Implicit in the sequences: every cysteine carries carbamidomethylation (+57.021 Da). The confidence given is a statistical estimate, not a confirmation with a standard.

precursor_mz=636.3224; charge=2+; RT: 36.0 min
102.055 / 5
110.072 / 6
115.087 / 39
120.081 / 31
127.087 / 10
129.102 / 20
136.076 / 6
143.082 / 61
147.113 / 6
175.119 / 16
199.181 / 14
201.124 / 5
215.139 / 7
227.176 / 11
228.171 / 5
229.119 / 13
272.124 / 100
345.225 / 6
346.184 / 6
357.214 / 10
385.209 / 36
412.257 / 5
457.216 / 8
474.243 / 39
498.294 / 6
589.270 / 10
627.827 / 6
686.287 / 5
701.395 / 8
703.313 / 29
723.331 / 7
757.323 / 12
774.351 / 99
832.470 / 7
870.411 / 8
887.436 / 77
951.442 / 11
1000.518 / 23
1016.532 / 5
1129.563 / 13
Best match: (+43.01)-VEILANDQGNR
Conf.: weak, 50%
Lower-ranked matches: (+43.01)-VEIIANDQGNR, weak, 50%
Leucine and isoleucine cannot be told apart here.
Matched peaks for the leading candidate: 175.119 (y1 +R), 346.184 (y3 +GN), 474.243 (y4 +Q), 589.270 (y5 +D), 703.313 (y6 +N), 774.351 (y7 +A), 887.436 (y8 +L), 1000.518 (y9 +I), 1129.563 (y10 +E), 143.082 (b1 +(+43.01)-V), 272.124 (b2 +E), 385.209 (b3 +I), 498.294 (b4 +L), 457.216 (y4-NH3), 686.287 (y6-NH3), 757.323 (y7-NH3), 870.411 (y8-NH3), 115.087 (a1), 357.214 (a3), 199.181 (int IL-CO), 227.176 (int IL), 412.257 (int ILAN), 102.055 (imm(E))

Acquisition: Sample source (organism): Homo sapiens. Experimental condition: clinical group: histologically normal; time: adult; material: kidney; extract: basic reversed-phase peptide fractionation; method: basic reversed-phase fractionation, LTQ Orbitrap Velos; fraction: 17. For digestion, trypsin was used. For these spectra the fragmentation method was HCD.